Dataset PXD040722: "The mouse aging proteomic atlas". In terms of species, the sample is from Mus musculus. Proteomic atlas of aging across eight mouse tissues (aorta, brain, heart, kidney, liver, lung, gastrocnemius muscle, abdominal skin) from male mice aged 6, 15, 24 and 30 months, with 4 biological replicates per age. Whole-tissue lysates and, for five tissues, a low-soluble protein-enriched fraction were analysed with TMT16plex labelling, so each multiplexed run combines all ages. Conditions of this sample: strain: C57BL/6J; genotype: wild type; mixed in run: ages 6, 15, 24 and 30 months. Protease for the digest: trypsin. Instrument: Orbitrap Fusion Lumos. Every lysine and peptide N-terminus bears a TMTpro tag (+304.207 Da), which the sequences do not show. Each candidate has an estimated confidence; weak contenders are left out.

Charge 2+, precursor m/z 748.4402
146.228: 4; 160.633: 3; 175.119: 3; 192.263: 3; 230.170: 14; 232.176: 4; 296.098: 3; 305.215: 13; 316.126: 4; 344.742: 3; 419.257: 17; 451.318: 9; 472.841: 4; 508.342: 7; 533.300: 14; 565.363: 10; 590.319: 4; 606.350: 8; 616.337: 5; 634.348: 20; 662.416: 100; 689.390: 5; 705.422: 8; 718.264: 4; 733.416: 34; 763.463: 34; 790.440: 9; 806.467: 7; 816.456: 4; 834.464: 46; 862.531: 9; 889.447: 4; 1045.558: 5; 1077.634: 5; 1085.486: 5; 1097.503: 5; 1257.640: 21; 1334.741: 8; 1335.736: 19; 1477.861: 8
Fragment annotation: 451.318 y1 +K, 508.342 y2 +G, 565.363 y3 +G, 662.416 y4 +P, 763.463 y5 +T, 862.531 y6 +V, 419.257 b1 +N, 533.300 b2 +N, 634.348 b3 +T, 733.416 b4 +V, 834.464 b5 +T, 1045.558 b8 +PGG, 616.337 b3-H2O, 816.456 b5-H2O, 606.350 a3, 705.422 a4, 806.467 a5, 305.215 cleaved tag
Peptide candidates:
* NNTVTPGGK, near certain
PTMs: only the fixed ones | Explained intensity: 71% | Backbone bonds with an ion: 8 of 8 | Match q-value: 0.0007 | Taxon: Mus musculus | Precursor neutral mass: 1494.866 Da